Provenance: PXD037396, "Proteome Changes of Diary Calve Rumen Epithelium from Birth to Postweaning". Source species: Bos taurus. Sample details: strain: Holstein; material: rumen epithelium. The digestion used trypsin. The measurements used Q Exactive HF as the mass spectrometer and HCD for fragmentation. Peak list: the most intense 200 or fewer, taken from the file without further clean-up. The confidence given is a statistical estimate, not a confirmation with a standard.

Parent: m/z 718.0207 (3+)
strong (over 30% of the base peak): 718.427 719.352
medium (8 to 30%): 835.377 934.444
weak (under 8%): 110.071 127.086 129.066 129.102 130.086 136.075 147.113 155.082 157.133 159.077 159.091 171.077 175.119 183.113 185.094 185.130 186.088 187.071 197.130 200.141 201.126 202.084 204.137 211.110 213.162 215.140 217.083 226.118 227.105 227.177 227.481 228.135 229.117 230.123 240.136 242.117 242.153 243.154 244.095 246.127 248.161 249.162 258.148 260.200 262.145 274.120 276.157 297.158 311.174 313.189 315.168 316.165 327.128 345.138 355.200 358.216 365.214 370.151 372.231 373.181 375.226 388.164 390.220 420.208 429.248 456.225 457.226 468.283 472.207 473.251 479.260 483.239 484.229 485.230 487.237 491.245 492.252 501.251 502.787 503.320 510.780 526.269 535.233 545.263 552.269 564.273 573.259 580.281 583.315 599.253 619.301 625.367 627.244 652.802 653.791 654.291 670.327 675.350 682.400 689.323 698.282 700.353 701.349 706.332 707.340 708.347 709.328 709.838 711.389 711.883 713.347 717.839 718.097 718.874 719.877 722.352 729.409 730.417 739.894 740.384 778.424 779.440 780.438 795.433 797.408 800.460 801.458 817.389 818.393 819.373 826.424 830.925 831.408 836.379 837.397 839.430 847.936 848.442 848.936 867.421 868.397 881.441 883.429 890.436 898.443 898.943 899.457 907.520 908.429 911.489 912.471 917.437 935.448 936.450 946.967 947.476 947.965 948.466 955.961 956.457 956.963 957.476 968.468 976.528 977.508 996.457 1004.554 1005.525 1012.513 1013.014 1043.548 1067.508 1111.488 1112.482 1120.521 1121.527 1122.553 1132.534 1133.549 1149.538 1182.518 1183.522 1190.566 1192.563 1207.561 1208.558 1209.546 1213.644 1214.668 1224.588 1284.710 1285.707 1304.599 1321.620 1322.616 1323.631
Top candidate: GALDTTDGHAGLNEAPEKLDK
Assignment confidence: probable, 90%
PTMs: none; Chemical formula: C90H146N26O35; Monoisotopic mass: 2151.0444 Da; Bond coverage: 17 of 20; Protein match: Microtubule actin crosslinking factor 1 (MACF1, A0AAA9T0L5); Location: 3784-3804
Peak labels: 147.11 [y1]; 262.15 [y2]; 375.23 [y3]; 503.32 [y4]; 729.41 [y6]; 365.21 [y6 2+]; 800.46 [y7]; 1043.55 [y9]; 1213.64 [y11]; 711.39 [y13 2+]; 739.89 [y14 2+]; 797.41 [y15 2+]; 847.94 [y16 2+]; 898.44 [y17 2+]; 955.96 [y18 2+]; 1012.51 [y19 2+]; 129.07 [b2]; 242.15 [b3]; 868.40 [b9]; 996.46 [b11]; 129.10 [y1-H2O]; 130.09 [y1-NH3]; 911.49 [y8-H2O]; 912.47 [y8-NH3]; 946.97 [y18-H2O 2+]; 110.07 [imm. H]; 243.15 [b3 M+1]; 730.42 [y6 M+1]; 801.46 [y7 M+1]; 848.44 [y16 2+ M+1]; 848.94 [y16 2+ M+2]; 898.94 [y17 2+ M+1]; 947.48 [y18-H2O 2+ M+1]; 956.46 [y18 2+ M+1]; 956.96 [y18 2+ M+2]; 1013.01 [y19 2+ M+1]